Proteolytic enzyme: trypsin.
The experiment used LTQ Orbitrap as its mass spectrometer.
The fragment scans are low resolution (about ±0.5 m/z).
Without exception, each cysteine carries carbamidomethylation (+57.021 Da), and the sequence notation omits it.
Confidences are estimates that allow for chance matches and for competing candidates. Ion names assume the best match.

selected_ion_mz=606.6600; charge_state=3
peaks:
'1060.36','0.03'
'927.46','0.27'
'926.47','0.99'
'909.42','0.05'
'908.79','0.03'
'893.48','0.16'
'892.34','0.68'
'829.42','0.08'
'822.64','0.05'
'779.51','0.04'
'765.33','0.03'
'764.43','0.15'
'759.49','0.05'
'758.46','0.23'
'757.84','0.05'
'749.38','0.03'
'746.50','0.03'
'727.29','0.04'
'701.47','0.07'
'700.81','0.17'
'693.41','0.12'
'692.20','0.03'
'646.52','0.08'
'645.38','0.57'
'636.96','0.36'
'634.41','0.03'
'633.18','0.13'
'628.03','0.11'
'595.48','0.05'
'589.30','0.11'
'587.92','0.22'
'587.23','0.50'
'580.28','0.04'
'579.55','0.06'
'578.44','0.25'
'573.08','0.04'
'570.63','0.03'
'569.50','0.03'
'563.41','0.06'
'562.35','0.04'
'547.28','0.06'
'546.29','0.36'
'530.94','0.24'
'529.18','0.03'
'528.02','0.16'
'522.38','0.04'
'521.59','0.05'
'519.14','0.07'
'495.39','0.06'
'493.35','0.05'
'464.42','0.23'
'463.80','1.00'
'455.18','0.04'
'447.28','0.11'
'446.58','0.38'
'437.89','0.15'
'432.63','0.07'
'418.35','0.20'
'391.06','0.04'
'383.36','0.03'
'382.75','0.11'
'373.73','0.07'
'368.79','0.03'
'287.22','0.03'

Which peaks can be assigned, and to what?
b8(2+) 382.75 | y3 418.35 | b9-H2O(2+) 437.89 | b9(2+) 446.58 | y8(2+) 463.80 | b5 493.35 | b10(2+) 495.39 | y9(2+) 528.02 | b11(2+) 530.94 | y4 546.29 | y4 iso1 547.28 | y10(2+) 563.41 | b12-H2O(2+) or a6 578.44 | b12(2+) 587.23 | b6-NH3 589.30 | b13-H2O(2+) 628.03 | b13(2+) 636.96 | y5 645.38 | y5 iso1 646.52 | b7 693.41 | b14(2+) 700.81 | y6 758.46 | y6 iso1 759.49 | b8 764.43 | b8 iso1 765.33 | b16(2+) 822.64 | y7 829.42 | y8 926.47 | y8 iso1 927.46

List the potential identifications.
VHNAALSAQPALVQNER (0.99)

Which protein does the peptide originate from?
Os03g0214600 protein (Os03g0214600, A0A8J8XKV7), residues 258 to 274 (other genes whose proteins hold it: 2).